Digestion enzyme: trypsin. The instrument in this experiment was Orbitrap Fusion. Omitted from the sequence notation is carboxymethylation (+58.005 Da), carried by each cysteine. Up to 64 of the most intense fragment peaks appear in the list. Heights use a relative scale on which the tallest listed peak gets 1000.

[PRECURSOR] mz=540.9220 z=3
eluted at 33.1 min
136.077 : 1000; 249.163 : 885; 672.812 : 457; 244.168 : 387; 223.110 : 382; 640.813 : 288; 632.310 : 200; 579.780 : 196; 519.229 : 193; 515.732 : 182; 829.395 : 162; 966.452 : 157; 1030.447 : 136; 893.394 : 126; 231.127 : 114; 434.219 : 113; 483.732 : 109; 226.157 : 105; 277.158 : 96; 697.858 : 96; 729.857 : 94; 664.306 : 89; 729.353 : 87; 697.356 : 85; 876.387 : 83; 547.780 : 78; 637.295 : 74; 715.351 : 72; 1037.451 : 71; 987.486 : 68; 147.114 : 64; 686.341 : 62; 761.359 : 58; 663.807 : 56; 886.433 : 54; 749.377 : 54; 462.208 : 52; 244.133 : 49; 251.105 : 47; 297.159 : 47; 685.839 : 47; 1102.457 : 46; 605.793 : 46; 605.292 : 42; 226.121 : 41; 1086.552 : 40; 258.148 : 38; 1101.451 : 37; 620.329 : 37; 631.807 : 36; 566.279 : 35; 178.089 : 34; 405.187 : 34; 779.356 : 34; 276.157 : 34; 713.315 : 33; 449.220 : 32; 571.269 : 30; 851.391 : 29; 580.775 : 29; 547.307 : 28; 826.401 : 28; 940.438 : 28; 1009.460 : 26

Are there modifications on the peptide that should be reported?
Yes, report oxidation on M8.

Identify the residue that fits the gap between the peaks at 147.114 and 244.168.
gap=97.054; residue=proline (P); residue mass=97.053

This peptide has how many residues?
Residue count: 14.

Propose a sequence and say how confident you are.
#1 YIADKHNM(ox)LGGCPK (prob. 0.99)

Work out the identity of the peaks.
imm Y	136.08
y1	147.11
y2-H2O	226.16
internal-DK	244.13
y2	244.17
a2	249.16
b2	277.16
y3	405.19
y4	462.21
y9-CH4SO²⁺	483.73
y9²⁺	515.73
y5	519.23
y10-CH4SO²⁺	547.78
y10-NH3²⁺	571.27
y10²⁺	579.78
y11-CH4SO²⁺	605.29
y11-CH4SO²⁺ isotope	605.79
y6	632.31
y11²⁺	637.30
y12-CH4SO²⁺	640.81
y12-H2O²⁺	663.81
y12-NH3²⁺	664.31
y12²⁺	672.81
y13-CH4SO²⁺	697.36
y13-CH4SO²⁺ isotope	697.86
y7-CH4SO	715.35
y13²⁺	729.35
y13²⁺ isotope	729.86
y7	779.36
y8-CH4SO	829.40
y8	893.39
y9-CH4SO	966.45
y9	1030.45

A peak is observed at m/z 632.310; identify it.
m/z 632.310, ion y6, the last 6 residues (LGGCPK), charge 1+.

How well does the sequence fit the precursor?
Calculated m/z 540.9218 implies an error of +0.4 ppm.